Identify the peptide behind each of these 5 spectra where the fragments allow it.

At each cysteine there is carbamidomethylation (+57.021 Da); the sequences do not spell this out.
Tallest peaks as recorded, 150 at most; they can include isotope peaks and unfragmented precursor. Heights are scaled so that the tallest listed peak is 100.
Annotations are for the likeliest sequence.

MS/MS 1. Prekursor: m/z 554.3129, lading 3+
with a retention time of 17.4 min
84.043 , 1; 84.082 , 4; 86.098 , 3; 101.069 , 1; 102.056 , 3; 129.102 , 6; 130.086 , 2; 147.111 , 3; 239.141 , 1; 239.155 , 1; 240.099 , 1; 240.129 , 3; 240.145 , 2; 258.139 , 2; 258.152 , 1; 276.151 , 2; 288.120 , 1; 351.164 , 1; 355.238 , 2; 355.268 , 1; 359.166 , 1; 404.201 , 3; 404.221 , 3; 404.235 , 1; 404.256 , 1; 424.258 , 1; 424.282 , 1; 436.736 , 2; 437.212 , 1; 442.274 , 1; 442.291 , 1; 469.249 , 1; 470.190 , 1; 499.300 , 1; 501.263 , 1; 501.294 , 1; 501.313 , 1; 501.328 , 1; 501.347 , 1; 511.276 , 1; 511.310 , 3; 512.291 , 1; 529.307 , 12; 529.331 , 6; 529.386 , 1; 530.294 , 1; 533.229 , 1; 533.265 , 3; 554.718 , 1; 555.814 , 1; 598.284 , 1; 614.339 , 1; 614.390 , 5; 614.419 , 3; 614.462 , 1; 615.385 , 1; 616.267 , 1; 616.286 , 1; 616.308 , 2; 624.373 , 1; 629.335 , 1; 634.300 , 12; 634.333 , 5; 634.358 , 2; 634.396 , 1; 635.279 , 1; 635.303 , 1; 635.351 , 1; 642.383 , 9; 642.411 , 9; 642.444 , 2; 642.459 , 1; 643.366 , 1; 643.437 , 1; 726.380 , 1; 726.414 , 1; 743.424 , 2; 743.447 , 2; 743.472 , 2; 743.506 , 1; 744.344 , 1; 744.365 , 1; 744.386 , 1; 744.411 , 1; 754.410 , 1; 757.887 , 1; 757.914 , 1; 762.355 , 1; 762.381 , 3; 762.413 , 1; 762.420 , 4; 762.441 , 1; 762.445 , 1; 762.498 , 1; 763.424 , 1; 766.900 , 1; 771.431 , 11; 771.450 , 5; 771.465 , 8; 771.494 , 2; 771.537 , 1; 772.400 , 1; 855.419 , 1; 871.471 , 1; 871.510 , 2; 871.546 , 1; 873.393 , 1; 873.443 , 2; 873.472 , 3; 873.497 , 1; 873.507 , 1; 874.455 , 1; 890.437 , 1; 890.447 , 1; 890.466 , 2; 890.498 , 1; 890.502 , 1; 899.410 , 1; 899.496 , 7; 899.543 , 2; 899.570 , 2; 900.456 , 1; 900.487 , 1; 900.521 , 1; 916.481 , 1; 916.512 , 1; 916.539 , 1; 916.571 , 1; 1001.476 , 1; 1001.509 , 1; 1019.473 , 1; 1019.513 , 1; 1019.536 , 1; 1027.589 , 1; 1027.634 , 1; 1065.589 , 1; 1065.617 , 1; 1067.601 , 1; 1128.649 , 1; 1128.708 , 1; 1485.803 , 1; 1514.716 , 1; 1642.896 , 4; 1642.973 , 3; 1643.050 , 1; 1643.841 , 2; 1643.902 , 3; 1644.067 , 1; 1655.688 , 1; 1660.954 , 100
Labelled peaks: no ion series assigned
Best hit: unassigned

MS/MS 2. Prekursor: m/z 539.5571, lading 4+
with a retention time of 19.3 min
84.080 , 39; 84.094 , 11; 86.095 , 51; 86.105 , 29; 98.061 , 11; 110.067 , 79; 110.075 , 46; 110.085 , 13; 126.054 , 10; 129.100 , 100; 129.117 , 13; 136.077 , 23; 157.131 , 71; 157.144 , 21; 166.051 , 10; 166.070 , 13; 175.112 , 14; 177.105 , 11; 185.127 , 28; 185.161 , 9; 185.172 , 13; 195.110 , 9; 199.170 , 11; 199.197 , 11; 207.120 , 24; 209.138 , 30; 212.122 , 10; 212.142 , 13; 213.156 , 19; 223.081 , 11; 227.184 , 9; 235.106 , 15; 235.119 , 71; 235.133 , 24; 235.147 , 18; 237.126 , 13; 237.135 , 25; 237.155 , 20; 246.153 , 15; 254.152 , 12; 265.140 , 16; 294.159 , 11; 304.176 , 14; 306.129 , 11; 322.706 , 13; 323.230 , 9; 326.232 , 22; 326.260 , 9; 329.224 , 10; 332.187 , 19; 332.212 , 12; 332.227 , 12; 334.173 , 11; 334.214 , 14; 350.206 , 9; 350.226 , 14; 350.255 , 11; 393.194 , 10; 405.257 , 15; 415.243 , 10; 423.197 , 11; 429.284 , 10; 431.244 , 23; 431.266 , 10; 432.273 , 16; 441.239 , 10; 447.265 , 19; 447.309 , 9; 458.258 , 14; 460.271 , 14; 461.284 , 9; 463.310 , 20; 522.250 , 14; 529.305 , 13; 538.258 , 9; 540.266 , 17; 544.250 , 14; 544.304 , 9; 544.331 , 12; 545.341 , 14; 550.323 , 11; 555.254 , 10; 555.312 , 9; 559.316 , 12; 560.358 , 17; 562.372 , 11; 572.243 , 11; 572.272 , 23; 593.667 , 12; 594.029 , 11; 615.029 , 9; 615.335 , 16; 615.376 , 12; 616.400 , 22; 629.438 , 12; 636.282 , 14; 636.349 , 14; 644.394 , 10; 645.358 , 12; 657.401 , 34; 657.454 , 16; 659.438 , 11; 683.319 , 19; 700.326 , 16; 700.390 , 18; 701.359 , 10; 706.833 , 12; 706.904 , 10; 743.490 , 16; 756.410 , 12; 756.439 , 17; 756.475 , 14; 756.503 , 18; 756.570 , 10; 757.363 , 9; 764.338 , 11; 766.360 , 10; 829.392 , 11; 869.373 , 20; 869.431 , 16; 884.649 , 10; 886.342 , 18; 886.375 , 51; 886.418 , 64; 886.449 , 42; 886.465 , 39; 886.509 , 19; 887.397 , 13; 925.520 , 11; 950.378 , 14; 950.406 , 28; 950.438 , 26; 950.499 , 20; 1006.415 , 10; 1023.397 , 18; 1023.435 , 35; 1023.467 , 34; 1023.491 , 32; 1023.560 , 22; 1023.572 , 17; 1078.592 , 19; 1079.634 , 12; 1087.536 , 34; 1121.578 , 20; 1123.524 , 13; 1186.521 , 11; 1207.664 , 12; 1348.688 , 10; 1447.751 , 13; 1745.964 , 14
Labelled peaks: 246.153: y2; 393.194: y3; 522.250: y4; 636.282: y5; 764.338: y6; 950.406: y8; 544.250: y9++; 1186.521: y10; 706.833: y12++; 756.410: y13++; 185.127: b2; 644.394: b6; 322.706: b6++; 743.490: b7; 829.392: y7-CH4SO; 886.418: y8-CH4SO; 1023.467: y9-CH4SO; 1745.964: b16-NH3; 157.131: a2; 616.400: a6; 84.080: imm(K-NH3); 86.095: imm(L/I); 110.075: imm(H); 129.117: imm(R)
Best hit: ALKPPHVILVHGEQNEM[Oxidation]AR
Conf.: likely
Competing matches: -

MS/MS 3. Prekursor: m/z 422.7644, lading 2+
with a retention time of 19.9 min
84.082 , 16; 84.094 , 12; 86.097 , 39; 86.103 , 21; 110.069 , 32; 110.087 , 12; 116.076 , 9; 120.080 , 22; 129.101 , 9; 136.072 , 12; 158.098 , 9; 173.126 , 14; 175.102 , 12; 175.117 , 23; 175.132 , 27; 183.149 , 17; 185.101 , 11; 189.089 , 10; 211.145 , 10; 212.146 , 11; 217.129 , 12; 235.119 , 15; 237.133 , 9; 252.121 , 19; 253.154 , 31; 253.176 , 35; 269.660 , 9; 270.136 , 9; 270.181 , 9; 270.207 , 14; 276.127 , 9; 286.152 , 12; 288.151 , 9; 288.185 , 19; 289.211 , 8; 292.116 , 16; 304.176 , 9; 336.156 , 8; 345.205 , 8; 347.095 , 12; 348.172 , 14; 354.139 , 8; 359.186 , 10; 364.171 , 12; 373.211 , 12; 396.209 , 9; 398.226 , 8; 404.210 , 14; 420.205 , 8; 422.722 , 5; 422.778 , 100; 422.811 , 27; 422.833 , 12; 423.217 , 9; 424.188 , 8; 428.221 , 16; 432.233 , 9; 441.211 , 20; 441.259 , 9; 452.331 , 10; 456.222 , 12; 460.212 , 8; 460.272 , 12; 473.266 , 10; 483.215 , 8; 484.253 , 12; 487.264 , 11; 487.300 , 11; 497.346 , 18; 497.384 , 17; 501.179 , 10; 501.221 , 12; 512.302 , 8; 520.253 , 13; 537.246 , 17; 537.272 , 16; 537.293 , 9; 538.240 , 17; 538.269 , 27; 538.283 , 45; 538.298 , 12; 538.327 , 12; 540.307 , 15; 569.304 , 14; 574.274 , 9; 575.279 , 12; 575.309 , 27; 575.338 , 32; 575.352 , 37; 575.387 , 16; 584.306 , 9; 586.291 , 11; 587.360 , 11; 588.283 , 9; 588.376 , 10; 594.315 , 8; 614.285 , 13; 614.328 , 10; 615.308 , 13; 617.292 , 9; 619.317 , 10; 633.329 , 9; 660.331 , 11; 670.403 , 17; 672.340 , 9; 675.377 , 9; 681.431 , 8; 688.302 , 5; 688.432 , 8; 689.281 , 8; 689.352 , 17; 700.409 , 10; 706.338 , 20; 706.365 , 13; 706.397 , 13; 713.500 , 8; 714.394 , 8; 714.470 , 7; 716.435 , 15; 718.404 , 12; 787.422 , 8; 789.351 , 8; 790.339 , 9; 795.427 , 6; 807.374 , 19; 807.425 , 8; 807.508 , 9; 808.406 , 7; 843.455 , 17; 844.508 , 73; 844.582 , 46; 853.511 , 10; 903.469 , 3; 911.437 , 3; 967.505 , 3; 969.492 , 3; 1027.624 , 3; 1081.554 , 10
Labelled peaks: no ion series assigned
Best hit: unidentified

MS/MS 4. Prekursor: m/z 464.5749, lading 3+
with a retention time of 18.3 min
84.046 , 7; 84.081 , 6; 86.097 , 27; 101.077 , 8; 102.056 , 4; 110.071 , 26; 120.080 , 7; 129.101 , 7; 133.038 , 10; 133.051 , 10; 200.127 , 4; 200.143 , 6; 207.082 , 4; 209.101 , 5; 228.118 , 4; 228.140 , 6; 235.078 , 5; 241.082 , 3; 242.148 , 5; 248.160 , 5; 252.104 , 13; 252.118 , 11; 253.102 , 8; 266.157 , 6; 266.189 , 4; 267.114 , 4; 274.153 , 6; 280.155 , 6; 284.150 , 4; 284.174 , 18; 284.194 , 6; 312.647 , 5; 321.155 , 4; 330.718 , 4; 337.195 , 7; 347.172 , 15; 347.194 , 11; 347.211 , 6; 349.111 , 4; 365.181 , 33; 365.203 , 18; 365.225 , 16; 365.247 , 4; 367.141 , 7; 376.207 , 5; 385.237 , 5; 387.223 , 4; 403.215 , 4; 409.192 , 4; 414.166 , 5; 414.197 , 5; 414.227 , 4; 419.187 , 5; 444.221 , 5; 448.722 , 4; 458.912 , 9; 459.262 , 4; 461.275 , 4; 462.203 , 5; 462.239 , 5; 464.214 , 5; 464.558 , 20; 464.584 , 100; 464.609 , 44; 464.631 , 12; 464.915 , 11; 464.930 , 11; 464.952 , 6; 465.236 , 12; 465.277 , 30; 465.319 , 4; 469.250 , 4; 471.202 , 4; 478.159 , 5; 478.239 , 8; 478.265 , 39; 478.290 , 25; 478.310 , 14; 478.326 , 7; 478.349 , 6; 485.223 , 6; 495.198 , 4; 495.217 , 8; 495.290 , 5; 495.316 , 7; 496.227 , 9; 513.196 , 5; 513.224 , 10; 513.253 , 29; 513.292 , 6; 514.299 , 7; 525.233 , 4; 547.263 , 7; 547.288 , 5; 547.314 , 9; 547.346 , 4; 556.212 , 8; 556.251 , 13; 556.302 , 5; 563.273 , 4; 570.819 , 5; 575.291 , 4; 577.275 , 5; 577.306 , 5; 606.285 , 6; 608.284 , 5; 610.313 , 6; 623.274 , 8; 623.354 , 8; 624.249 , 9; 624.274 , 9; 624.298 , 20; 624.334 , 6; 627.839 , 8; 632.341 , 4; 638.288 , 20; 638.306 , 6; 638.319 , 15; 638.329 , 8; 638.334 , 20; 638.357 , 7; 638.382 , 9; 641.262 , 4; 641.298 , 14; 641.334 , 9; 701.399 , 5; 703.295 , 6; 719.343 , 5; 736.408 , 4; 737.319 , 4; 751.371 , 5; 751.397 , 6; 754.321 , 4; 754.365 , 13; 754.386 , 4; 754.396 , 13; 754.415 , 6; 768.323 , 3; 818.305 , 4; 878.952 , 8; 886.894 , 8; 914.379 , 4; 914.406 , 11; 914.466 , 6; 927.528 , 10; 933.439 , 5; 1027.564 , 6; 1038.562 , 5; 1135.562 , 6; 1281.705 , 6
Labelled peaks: 284.174: y2; 513.253: y4; 641.298: y5; 321.155: y5++; 754.396: y6; 914.406: y7; 570.819: y9++; 627.839: y10++; 252.104: b2; 365.203: b3; 478.290: b4; 638.306: b5; 751.397: b6; 376.207: b6++; 623.274: b10++; 129.101: y1-H2O; 495.217: y4-H2O; 496.227: y4-NH3; 624.274: y5-NH3; 312.647: y5-NH3++; 736.408: y6-H2O; 448.722: y7-H2O++; 235.078: b2-NH3; 347.172: b3-H2O; 337.195: a3; 610.313: a5; 458.912: parent-NH3+++; 367.141: internal NDH; 495.198: internal QNDH; 84.046: imm(Q-NH3); 84.081: imm(K-NH3); 86.097: imm(L/I); 110.071: imm(H)
Best hit: HNIICLQNDHK
Conf.: probable
Competing matches: -
Bonds covered: 9 of 10
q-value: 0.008
Order not shown by the fragments: N8-D9

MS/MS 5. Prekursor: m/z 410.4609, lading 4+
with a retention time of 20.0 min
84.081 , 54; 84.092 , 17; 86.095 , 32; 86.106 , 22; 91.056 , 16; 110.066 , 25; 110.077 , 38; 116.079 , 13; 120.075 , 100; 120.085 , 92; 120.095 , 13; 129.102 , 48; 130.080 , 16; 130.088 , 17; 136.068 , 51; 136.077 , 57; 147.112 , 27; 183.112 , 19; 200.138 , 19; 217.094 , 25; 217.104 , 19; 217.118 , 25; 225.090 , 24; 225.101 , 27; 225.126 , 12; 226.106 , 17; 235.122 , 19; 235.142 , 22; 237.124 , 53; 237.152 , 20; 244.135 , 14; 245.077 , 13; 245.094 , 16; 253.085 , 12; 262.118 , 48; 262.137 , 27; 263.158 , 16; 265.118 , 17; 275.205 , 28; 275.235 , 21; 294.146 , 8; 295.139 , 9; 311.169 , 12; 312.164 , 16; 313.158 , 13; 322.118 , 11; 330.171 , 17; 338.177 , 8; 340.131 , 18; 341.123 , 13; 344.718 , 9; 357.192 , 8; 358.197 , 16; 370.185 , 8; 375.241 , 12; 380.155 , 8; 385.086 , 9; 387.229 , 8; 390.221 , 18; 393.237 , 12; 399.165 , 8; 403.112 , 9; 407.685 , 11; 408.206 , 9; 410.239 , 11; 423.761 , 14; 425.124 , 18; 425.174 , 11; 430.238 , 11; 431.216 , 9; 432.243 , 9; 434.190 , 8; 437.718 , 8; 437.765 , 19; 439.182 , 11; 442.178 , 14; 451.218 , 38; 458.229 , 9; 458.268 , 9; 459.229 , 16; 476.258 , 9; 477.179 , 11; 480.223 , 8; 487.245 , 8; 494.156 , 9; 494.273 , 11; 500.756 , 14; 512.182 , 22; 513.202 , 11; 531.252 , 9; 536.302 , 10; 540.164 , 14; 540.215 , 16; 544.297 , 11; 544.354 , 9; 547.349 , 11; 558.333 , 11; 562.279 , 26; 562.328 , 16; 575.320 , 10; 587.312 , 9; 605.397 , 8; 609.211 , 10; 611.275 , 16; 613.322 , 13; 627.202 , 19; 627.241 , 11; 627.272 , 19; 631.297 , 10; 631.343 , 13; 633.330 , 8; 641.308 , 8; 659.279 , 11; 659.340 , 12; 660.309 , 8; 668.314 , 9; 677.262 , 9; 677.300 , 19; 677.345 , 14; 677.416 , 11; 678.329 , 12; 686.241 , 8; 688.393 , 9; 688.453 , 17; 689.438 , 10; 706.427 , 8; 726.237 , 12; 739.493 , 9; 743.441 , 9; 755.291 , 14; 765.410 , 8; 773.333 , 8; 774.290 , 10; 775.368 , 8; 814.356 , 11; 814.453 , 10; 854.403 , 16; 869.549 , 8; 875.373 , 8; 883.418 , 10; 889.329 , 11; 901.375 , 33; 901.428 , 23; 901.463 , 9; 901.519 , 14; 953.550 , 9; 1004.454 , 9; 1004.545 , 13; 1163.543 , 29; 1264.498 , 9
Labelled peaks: 147.112: y1; 275.205: y2; 390.221: y3; 562.279: y5; 677.300: y6; 814.356: y7; 407.685: y7++; 901.375: y8; 451.218: y8++; 500.756: y9++; 1163.543: y10; 262.118: b2; 476.258: b4; 129.102: y1-H2O; 130.088: y1-NH3; 487.245: y4-H2O; 244.135: y4-H2O++; 659.279: y6-H2O; 399.165: y7-NH3++; 883.418: y8-H2O; 442.178: y8-H2O++; 245.094: b2-NH3; 357.192: b3-H2O; 458.229: b4-H2O; 459.229: b4-NH3; 120.085: a1; 403.112: internal DGDD; 84.081: imm(K-NH3); 86.095: imm(L/I); 136.077: imm(Y)
Best hit: FNLTYVSHDGDDKK
Conf.: confident
Competing matches: -
Bonds covered: 10 of 13
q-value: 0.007
Order not shown by the fragments: F1-N2, L3-T4, G10-D11

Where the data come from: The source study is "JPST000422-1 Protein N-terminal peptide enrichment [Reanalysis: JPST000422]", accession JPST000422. The protease used was trypsin. The instrument was Orbitrap Fusion Lumos.